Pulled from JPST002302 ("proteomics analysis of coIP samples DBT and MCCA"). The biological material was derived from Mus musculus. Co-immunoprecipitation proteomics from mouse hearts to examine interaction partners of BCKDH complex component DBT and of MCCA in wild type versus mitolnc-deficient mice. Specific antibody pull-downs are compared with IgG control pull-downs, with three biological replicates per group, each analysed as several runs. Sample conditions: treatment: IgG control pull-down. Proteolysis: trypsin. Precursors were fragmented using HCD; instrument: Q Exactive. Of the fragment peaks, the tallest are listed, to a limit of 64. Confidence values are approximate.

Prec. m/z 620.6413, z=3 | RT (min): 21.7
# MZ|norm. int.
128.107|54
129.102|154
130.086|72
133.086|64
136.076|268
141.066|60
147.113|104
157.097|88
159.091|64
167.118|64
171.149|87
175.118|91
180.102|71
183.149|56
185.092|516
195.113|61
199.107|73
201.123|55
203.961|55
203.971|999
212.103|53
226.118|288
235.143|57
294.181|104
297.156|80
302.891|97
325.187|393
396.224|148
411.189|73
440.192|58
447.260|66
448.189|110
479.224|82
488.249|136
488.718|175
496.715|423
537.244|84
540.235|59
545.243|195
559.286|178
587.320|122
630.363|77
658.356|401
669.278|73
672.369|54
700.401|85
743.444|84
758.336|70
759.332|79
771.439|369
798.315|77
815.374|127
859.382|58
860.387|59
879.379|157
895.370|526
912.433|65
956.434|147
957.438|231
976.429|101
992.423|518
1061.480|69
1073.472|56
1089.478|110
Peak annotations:
129.102,y1-H2O
130.086,y1-NH3
136.076,immonium Y
147.113,y1
297.156,b3
325.187,int PQV
396.224,b4
411.189,y3
448.189,y7++
488.249,int PQVY
496.715,y8++
540.235,y4
545.243,y9++
559.286,b5
587.320,int PQVYV
630.363,a6
658.356,b6
669.278,y5
700.401,int PQVYVL
743.444,a7
771.439,b7
798.315,y6
895.370,y7
992.423,y8
1089.478,y9
Shortlist: {"APQVYVLPPPEEEM[Dioxidation]TK": 0.90}
Molecular formula: C83H130N18O28S
Calculated monoisotopic mass: 1858.9023 Da
Error: -0.1 ppm
Bond coverage: 12 of 15
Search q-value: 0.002
Neutral mass: 1858.902 Da
Order not fixed by the main ion series: A1-Q3, M14-T15